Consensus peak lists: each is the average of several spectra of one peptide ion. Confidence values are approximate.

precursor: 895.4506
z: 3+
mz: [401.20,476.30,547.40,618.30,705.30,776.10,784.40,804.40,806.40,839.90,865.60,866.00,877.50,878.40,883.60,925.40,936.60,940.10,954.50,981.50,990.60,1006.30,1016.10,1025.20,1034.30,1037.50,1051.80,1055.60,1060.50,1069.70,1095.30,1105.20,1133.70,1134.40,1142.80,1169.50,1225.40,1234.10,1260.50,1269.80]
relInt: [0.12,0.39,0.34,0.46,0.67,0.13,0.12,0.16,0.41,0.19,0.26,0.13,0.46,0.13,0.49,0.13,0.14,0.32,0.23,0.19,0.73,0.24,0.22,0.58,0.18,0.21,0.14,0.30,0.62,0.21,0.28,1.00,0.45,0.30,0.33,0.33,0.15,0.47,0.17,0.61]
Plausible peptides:
#1 LSTVPSAGAVATPAAGGAAGAEATSAAEEAK (confidence 90%)
Formula: C112H186N32O44; Bonds covered: 17 of 30; Protein match: Large ribosomal subunit protein P2B (rpp202, P17478); Order not fixed by the main ion series: L1-V4, P5-A9, P13-A19
Ions assigned: {"401.20": "b4", "476.30": "y4", "547.40": "y5", "618.30": "y6", "705.30": "y7", "776.10": "b19^2+", "784.40": "b9", "804.40": "b20^2+", "806.40": "y8", "839.90": "b21^2+", "866.00": "y20^2+", "877.50": "y9", "878.40": "y9 isotope", "883.60": "b10", "936.60": "b11-18", "940.10": "b23^2+", "954.50": "b11", "981.50": "b24-18^2+", "990.60": "b24^2+", "1006.30": "y10 or y24-18^2+", "1025.20": "b25-18^2+", "1034.30": "b25^2+", "1037.50": "b12-18", "1055.60": "b12", "1060.50": "b26-18^2+ or y11-17", "1069.70": "b26^2+", "1105.20": "b27^2+", "1134.40": "y12", "1142.80": "y27^2+", "1169.50": "b28^2+", "1225.40": "b29-18^2+", "1234.10": "b29^2+", "1269.80": "b30^2+"}

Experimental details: Species of origin: Schizosaccharomyces pombe. MS/MS fragmentation: CID. MS2 resolution: low (0.5 m/z tolerance).